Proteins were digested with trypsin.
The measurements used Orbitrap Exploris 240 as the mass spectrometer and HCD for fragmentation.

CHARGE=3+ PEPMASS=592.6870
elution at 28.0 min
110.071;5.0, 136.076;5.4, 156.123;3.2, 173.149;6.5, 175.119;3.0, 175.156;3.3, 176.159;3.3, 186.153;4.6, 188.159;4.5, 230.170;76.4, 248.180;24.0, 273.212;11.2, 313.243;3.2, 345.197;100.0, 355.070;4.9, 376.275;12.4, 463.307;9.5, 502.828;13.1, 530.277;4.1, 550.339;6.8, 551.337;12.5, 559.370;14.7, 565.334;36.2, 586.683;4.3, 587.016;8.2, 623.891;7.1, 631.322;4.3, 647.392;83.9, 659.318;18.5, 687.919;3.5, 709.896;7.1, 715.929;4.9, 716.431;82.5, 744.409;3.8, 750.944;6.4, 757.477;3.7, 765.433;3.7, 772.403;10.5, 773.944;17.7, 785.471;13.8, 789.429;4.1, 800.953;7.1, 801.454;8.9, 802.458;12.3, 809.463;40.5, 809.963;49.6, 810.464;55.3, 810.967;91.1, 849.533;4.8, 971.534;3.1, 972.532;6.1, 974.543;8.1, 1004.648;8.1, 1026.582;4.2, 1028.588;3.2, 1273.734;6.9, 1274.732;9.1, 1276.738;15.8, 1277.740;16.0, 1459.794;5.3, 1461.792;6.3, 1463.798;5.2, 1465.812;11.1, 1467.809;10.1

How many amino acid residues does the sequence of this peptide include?
The peptide is 10 residues long.

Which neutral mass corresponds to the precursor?
1775.039 Da [(m/z − 1.00728) × 3].

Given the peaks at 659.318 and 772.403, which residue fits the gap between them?
The match is leucine or isoleucine (L/I): gap 113.085, residue mass 113.084.

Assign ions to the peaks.
y1 at 376.275, y2 at 463.307, y3 at 550.339, y4 at 647.392, y5 at 1004.648, y5^2 at 502.828, y6^2 at 559.370, y7^2 at 623.891, y8^2 at 687.919, y9^2 at 716.431, b1 at 345.197, b3 at 530.277, b4 at 659.318, b5 at 772.403, b6^2 at 565.334, a4 at 631.322, a5 at 744.409, prec-18^3 at 586.683, prec-17^3 at 587.016, intact tag at 230.170

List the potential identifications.
* (+229.16)-N(+0.98)GQEIK(+229.16)PSSK(+229.16)	confident

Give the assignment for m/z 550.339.
For m/z 550.339, the assignment is y3: the last 3 residues (SSK), charge 1+.

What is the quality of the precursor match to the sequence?
The error is -0.3 ppm, given a calculated m/z of 592.6872.